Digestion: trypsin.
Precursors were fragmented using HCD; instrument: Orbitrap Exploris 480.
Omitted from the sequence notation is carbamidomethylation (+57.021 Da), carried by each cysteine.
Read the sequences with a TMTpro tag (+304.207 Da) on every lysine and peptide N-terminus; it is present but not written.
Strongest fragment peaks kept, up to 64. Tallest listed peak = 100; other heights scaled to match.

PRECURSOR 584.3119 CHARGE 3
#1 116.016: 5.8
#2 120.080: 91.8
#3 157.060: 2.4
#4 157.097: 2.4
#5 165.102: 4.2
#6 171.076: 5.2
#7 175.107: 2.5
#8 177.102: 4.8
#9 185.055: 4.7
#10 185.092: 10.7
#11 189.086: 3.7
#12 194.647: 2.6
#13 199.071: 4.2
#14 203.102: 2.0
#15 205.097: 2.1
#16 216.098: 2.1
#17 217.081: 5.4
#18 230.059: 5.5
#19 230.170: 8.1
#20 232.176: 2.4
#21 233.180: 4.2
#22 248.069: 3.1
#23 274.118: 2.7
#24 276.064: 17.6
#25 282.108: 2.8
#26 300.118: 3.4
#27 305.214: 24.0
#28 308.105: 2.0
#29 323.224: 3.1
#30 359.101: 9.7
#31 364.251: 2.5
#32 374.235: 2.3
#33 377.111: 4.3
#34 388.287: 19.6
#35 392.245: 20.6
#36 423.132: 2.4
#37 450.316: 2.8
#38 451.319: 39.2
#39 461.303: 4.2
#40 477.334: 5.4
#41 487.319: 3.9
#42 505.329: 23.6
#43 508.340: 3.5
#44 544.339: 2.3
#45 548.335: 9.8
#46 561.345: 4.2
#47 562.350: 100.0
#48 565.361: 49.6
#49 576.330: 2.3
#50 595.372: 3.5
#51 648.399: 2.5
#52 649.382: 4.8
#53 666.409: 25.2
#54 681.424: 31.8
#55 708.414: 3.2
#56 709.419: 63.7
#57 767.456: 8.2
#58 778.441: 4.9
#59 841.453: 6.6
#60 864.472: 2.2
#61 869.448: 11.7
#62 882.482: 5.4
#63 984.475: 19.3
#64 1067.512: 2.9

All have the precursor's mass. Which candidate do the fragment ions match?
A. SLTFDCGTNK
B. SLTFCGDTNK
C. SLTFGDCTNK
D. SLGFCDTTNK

Answer D: SLGFCDTTNK. In terms of matched b and y ions, the counts are 5 for A, 5 for B, 5 for C and 11 for D.

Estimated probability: 99%
Ion assignments:
mz,ion
120.080,immonium F
175.107,TT-28 internal
177.102,GF-28 internal
185.092,TT-18 internal
189.086,DT-28 internal
199.071,DT-18 internal
203.102,TT internal
205.097,GF internal
216.098,TN internal
217.081,DT internal
248.069,CD-28 internal
276.064,CD internal
305.214,intact tag
308.105,FC internal
359.101,CDT-18 internal
364.251,a1
377.111,CDT internal
392.245,b1
423.132,FCD internal
451.319,y1
477.334,a2
487.319,b2-18
505.329,b2
544.339,b3-18
548.335,y2-17
562.350,b3
565.361,y2
648.399,y3-18
649.382,y3-17
666.409,y3
681.424,a4
709.419,b4
767.456,y4
841.453,a5
864.472,y5-18
869.448,b5
882.482,y5
984.475,b6
1067.512,b7-18